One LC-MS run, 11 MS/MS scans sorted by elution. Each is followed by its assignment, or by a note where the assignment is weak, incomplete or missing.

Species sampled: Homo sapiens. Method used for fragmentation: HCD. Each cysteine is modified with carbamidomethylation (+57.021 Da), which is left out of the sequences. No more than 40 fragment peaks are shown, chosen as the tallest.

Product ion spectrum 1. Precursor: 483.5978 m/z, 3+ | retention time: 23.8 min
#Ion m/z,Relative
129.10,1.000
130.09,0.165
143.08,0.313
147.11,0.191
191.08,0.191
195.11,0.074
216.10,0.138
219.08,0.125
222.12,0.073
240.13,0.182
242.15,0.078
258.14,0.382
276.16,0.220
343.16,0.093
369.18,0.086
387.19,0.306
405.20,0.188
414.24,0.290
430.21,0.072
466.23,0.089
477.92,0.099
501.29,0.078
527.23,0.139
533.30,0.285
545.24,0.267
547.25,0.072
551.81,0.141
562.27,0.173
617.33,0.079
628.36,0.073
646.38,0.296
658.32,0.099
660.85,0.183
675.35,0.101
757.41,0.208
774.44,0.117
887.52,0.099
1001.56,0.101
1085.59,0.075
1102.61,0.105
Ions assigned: 147.11: y1 +K | 276.16: y2 +E | 405.20: y3 +E | 533.30: y4 +K | 646.38: y5 +I | 774.44: y6 +Q | 887.52: y7 +L | 1001.56: y8 +N | 501.29: y8^2 | 1102.61: y9 +T | 551.81: y9^2 | 617.33: y10^2 +M | 660.85: y11^2 +S | 562.27: b5 | 675.35: b6 +L | 129.10: y1-18 | 130.09: y1-17 | 258.14: y2-18 | 387.19: y3-18 | 628.36: y5-18 | 757.41: y6-17 | 1085.59: y9-17 | 430.21: b4-18 | 545.24: b5-17 | 658.32: b6-17 | 477.92: precursor-17^3 | 191.08: internal-SM-28 | 216.10: internal-TN | 219.08: internal-SM | 242.15: internal-LQ
Best hit: KSMTNLQIKEEK
P(correct): 99%
Precursor error: +0.8 ppm; Explained intensity: 80%; Protein: ATP-dependent RNA helicase DDX19A (DDX19A, Q9NUU7); Position in protein: 18-29; Taxon: Homo sapiens

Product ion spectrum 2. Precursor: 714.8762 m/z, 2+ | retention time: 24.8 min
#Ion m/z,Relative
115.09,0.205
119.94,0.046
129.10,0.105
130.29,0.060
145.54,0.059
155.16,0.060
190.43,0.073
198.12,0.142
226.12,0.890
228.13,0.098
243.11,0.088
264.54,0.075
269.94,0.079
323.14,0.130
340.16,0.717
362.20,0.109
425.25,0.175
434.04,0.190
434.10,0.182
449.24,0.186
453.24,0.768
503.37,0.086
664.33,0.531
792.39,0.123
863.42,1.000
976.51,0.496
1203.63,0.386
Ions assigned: 362.20: y4 | 449.24: y5 +S | 664.33: y7 +SQ | 792.39: y8 +Q | 863.42: y9 +A | 976.51: y10 +I | 1203.63: y12 +NL | 226.12: b2 +PQ | 340.16: b3 +N | 453.24: b4 +L | 129.10: y1-18 | 323.14: b3-17 | 198.12: a2 | 425.25: a4 | 228.13: internal-NL | 243.11: internal-QN
Best hit: PQNLIAQSQSGTGK
P(correct): 99%
Precursor error: +0.7 ppm; Explained intensity: 84%

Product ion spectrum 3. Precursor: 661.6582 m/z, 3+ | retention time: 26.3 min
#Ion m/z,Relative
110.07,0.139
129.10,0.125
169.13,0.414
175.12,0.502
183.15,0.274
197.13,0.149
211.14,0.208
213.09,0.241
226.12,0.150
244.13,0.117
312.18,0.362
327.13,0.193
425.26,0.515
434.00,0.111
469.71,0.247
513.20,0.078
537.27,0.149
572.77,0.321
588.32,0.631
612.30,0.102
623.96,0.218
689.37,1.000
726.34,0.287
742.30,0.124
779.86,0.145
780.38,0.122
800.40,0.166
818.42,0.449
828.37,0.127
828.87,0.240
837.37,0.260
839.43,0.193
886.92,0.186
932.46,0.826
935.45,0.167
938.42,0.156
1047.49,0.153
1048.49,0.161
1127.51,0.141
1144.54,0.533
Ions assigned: 175.12: y1 +R | 312.18: y2 +H | 425.26: y3 +L | 588.32: y4 +Y | 689.37: y5 +T | 818.42: y6 +E | 932.46: y7 +N | 1047.49: y8 +D | 1144.54: y9 +P | 572.77: y9^2 | 837.37: y14^2 | 886.92: y15^2 +V | 935.45: y16^2 +P | 623.96: y16^3 | 211.14: b2 +LP | 839.43: b8 | 779.86: b14^2 | 800.40: y6-18 | 1127.51: y9-17 | 828.37: y14-18^2 | 828.87: y14-17^2 | 183.15: a2 | 169.13: internal-PV-28 | 197.13: internal-PV | 213.09: internal-PD | 244.13: internal-DK | 327.13: internal-NPD | 612.30: internal-PVDKDG | 110.07: H immonium
Best hit: LPVDKDGNPDNETYLHR
P(correct): 99%
Precursor error: +1.7 ppm; Explained intensity: 84%

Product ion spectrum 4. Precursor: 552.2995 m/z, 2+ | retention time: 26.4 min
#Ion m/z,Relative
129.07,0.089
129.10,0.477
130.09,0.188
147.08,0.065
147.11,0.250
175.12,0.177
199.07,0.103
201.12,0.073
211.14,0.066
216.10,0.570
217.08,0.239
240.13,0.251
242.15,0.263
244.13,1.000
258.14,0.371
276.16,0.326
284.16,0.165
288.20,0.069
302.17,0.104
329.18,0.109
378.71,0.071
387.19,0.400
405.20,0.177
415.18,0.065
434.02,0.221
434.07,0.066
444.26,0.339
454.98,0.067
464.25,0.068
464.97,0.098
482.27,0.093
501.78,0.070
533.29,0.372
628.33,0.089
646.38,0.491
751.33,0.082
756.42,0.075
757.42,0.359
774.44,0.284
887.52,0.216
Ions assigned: 147.11: y1 +K | 276.16: y2 +E | 405.20: y3 +E | 533.29: y4 +K | 646.38: y5 +I | 774.44: y6 +Q | 887.52: y7 +L | 444.26: y7^2 | 501.78: y8^2 +N[Deamidated] | 217.08: b2 +TN[Deamidated] | 129.10: y1-18 | 130.09: y1-17 | 258.14: y2-18 | 387.19: y3-18 | 756.42: y6-18 | 378.71: y6-18^2 | 199.07: b2-18 | 302.17: a3 | 242.15: internal-LQ
Best hit: TN[Deamidated]LQIKEEK
P(correct): 98%
Precursor error: -2.3 ppm; Explained intensity: 56%; Protein: ATP-dependent RNA helicase DDX19A (DDX19A, Q9NUU7); Position in protein: 21-29; Taxon: Homo sapiens

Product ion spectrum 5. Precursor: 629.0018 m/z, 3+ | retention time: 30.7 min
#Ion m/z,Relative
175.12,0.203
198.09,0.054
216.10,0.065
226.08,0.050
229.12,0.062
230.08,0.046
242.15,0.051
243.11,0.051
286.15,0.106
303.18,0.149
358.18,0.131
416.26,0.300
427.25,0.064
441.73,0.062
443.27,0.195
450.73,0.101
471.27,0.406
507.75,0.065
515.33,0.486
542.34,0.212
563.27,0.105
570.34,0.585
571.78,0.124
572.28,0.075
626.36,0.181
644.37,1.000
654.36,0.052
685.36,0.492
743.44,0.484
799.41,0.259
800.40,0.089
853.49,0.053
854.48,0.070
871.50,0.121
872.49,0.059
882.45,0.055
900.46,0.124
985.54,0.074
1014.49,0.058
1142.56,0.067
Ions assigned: 175.12: y1 +R | 303.18: y2 +Q | 416.26: y3 +L | 515.33: y4 +V | 644.37: y5 +E | 743.44: y6 +V | 871.50: y7 +Q | 985.54: y8 +N | 358.18: b3 +RSN | 471.27: b4 +L | 570.34: b5 +V | 685.36: b6 +D | 799.41: b7 +N | 900.46: b8 +T | 450.73: b8^2 | 1014.49: b9 +N | 507.75: b9^2 | 1142.56: b10 +Q | 571.78: b10^2 | 286.15: y2-17 | 626.36: y5-18 | 853.49: y7-18 | 427.25: y7-18^2 | 882.45: b8-18 | 441.73: b8-18^2 | 563.27: b10-17^2 | 443.27: a4 | 542.34: a5 | 198.09: internal-NT-18 | 216.10: internal-NT | 229.12: internal-VE | 230.08: internal-DN | 242.15: internal-LQ | 243.11: internal-NQ
Best hit: RSNLVDNTNQVEVLQR
P(correct): 99%
Precursor error: +1.2 ppm; Explained intensity: 94%

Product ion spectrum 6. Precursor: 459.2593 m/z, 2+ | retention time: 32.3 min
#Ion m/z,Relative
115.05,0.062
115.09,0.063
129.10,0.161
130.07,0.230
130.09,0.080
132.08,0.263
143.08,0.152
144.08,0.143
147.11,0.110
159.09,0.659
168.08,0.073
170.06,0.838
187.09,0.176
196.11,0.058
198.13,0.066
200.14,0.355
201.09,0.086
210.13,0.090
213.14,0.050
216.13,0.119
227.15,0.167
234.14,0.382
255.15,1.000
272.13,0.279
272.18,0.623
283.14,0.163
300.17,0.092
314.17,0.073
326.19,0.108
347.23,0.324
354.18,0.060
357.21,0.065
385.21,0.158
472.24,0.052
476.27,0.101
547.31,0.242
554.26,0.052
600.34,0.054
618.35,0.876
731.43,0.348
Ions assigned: 147.11: y1 +K | 234.14: y2 +S | 347.23: y3 +L | 476.27: y4 +E | 547.31: y5 +A | 618.35: y6 +A | 731.43: y7 +L | 300.17: b2 +WL | 129.10: y1-18 | 130.09: y1-17 | 216.13: y2-18 | 600.34: y6-18 | 357.21: y7-18^2 | 272.18: a2 | 115.09: internal-AA-28 | 143.08: internal-AA | 201.09: internal-AE | 272.13: internal-AAE | 314.17: internal-AEL | 385.21: internal-LAAE | 159.09: W immonium
Best hit: WLAAELSK
P(correct): 99%
Precursor error: +2.4 ppm; Explained intensity: 56%

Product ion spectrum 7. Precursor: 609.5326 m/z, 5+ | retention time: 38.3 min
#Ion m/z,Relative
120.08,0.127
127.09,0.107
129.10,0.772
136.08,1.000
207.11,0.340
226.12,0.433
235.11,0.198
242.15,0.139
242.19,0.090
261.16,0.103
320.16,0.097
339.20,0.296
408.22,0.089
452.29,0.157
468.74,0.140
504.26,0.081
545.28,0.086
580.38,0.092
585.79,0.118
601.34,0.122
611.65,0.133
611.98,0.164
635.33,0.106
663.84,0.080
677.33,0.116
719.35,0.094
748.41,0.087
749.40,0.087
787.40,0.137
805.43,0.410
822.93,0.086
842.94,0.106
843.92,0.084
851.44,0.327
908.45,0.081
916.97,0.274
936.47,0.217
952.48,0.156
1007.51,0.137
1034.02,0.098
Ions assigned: 545.28: y5 | 749.40: y13^2 | 822.93: y14^2 +F | 851.44: y15^2 +G | 916.97: y16^2 +M | 611.65: y16^3 | 952.48: y17^2 +A | 635.33: y17^3 | 1034.02: y18^2 +Y | 242.19: b2 +LK | 580.38: b5 +PQL | 842.94: y15-17^2 | 908.45: y16-17^2 | 320.16: internal-GVY | 339.20: internal-PQL | 452.29: internal-PQLL | 120.08: F immonium | 136.08: Y immonium | 611.98: y16^3 iso1
Best hit: LKPQLLQGVYAMGFNRPSKIQENALPM
P(correct): 90%
Precursor error: +3.9 ppm; Explained intensity: 47%; Protein: ATP-dependent RNA helicase DDX19A (DDX19A, Q9NUU7); Position in protein: 98-124; Taxon: Homo sapiens

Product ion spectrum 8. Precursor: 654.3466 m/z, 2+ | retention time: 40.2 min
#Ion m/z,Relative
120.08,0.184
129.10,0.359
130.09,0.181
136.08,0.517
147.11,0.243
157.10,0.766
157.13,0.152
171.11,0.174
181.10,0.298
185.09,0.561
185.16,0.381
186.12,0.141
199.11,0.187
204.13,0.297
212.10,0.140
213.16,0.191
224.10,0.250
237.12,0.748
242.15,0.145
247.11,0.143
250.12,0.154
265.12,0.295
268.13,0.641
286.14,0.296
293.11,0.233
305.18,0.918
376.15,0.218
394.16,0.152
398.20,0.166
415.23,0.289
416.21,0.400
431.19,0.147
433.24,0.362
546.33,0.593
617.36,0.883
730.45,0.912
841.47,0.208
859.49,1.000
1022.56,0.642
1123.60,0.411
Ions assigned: 147.11: y1 +K | 204.13: y2 +G | 305.18: y3 +T | 433.24: y4 +Q | 546.33: y5 +L | 617.36: y6 +A | 730.45: y7 +L | 859.49: y8 +E | 1022.56: y9 +Y | 1123.60: y10 +T | 185.09: b2 +SP | 286.14: b3 +T | 129.10: y1-18 | 130.09: y1-17 | 186.12: y2-18 | 415.23: y4-18 | 416.21: y4-17 | 841.47: y8-18 | 268.13: b3-18 | 431.19: b4-18 | 157.10: a2 | 171.11: internal-PT-28 | 181.10: internal-PT-18 | 199.11: internal-PT | 237.12: internal-TY-28 | 242.15: internal-LQ | 247.11: internal-TY-18 | 265.12: internal-TY | 293.11: internal-YE | 376.15: internal-TYE-18 | 394.16: internal-TYE | 136.08: Y immonium
Best hit: SPTYELALQTGK
P(correct): 99%
Precursor error: +1.3 ppm; Explained intensity: 89%

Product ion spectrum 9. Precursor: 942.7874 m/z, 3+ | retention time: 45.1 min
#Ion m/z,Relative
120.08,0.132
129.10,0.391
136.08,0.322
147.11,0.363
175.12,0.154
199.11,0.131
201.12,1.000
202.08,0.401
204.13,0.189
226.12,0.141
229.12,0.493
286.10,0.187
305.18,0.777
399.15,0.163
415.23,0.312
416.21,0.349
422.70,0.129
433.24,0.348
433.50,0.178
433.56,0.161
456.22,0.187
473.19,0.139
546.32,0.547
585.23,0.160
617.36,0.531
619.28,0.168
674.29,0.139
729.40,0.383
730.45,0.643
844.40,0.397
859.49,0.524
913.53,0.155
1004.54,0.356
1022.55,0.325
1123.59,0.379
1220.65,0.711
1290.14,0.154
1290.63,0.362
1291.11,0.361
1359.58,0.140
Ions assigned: 147.11: y1 +K | 204.13: y2 +G | 305.18: y3 +T | 433.24: y4 +Q | 546.32: y5 +L | 617.36: y6 +A | 730.45: y7 +L | 859.49: y8 +E | 1022.55: y9 +Y | 1220.65: y11 +PT | 129.10: y1-18 | 415.23: y4-18 | 416.21: y4-17 | 1004.54: y9-18 | 199.11: a2 | 201.12: internal-LS | 226.12: internal-PQ | 456.22: internal-PSDR | 619.28: internal-PSDRY | 136.08: Y immonium
Best hit: EPSDRYPQCLCLSPTYELALQTGK
P(correct): 90%
Precursor error: +1.4 ppm; Explained intensity: 64%; Protein: ATP-dependent RNA helicase DDX19A (DDX19A, Q9NUU7); Position in protein: 156-179; Taxon: Homo sapiens

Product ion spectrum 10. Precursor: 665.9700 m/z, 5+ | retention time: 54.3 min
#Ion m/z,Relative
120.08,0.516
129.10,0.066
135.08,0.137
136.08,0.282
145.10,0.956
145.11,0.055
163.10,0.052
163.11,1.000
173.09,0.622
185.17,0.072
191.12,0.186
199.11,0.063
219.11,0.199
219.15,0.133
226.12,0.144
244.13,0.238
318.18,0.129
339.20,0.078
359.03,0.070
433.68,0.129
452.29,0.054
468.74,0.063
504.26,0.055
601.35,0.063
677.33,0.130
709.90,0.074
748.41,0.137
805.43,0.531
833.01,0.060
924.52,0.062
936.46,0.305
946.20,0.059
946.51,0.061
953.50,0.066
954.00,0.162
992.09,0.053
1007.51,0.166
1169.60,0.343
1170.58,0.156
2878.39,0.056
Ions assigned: 601.35: y5 | 748.41: y6 +F | 805.43: y7 +G | 468.74: y8^2 +M | 1007.51: y9 +A | 504.26: y9^2 | 1170.58: y10 +Y | 129.10: y1-18 | 339.20: b3-18 | 120.08: F immonium | 136.08: Y immonium
Best hit: [Acetyl]-SVKTFEELRLKEELLKGIYAMGFNRPSK
P(correct): 60%

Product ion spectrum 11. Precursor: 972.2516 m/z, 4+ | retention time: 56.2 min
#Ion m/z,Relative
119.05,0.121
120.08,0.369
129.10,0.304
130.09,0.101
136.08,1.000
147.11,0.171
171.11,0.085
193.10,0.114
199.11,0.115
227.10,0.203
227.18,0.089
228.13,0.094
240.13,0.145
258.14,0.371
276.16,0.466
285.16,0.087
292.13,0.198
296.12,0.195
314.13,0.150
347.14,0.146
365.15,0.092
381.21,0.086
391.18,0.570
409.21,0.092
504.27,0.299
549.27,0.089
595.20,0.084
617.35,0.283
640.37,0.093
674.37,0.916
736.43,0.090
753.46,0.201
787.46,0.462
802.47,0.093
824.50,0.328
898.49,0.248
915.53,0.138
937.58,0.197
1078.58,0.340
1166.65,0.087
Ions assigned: 147.11: y1 +K | 276.16: y2 +E | 391.18: y3 +D | 504.27: y4 +L | 617.35: y5 +L | 674.37: y6 +G | 787.46: y7 +I | 1078.58: y9 +YQ | 640.37: b6 | 753.46: b7 +I | 824.50: b8 +A | 937.58: b9 +I | 1166.65: b12 +GDG | 129.10: y1-18 | 130.09: y1-17 | 258.14: y2-18 | 898.49: y8-17 | 736.43: b7-17 | 171.11: internal-GI | 199.11: internal-PE-28 | 227.10: internal-PE | 227.18: internal-II | 228.13: internal-IN | 285.16: internal-LNG | 292.13: internal-YQ | 296.12: internal-PES-18 | 314.13: internal-PES | 120.08: F immonium | 136.08: Y immonium
Best hit: KINLNGIAIGDGYSDPESIIGGYAEFLYQIGLLDEK
P(correct): 90%
Precursor error: +1.3 ppm; Explained intensity: 87%; Protein: Probable serine carboxypeptidase CPVL (CPVL, Q9H3G5); Position in protein: 227-262; Taxon: Homo sapiens